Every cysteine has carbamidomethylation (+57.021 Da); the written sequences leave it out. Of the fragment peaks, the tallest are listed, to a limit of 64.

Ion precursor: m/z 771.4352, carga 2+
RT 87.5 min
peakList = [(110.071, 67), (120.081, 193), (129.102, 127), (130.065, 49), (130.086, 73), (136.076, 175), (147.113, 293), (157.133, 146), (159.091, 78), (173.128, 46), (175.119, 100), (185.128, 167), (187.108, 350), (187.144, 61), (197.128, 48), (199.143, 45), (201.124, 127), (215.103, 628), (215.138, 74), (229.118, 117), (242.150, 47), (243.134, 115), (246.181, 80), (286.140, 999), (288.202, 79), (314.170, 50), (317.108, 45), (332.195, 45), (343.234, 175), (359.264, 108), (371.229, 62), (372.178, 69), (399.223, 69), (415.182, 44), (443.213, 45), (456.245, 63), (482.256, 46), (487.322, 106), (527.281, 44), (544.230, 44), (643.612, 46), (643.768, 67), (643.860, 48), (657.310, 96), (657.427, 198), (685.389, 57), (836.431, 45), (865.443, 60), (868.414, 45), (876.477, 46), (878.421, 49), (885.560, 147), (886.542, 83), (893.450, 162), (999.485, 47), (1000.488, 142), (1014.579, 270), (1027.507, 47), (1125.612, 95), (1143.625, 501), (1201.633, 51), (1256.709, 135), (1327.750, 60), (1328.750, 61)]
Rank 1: DVAIEEIDGLQLVK
Posterior probability: 90%
Molecular formula: C68H116N16O24; Share of listed intensity explained: 68%; Backbone bonds with an ion: 10 of 13; Protein match: Voltage-dependent calcium channel subunit alpha-2/delta-3 (Cacna2d3, Q9Z1L5); Protein positions: 76-89; Precursor neutral mass: 1540.856 Da; Order taken from the database: D1-V2, I7-D8, G9-L10
Explained peaks:
129.10 y1-H2O
130.09 y1-NH3
147.11 y1
157.13 AI-CO internal
185.13 AI internal
187.11 a2
201.12 ID-CO internal
215.10 b2
215.14 IE-CO internal
229.12 ID internal
242.15 LQ internal
243.13 IE internal
246.18 y2
286.14 b3
314.17 AIE internal
359.26 y3
371.23 a4
372.18 IEE internal
399.22 b4
415.18 EIDG internal
443.21 AIEE internal
487.32 y4
657.31 b6
657.43 y6
1014.58 y9
1125.61 y10-H2O
1143.63 y10
1256.71 y11
1327.75 y12
1328.75 y12 M+1

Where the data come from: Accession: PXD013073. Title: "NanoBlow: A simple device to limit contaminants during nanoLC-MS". Source organism: Mus musculus. Digestion: trypsin. Fragment spectra were generated by HCD and measured on Q Exactive.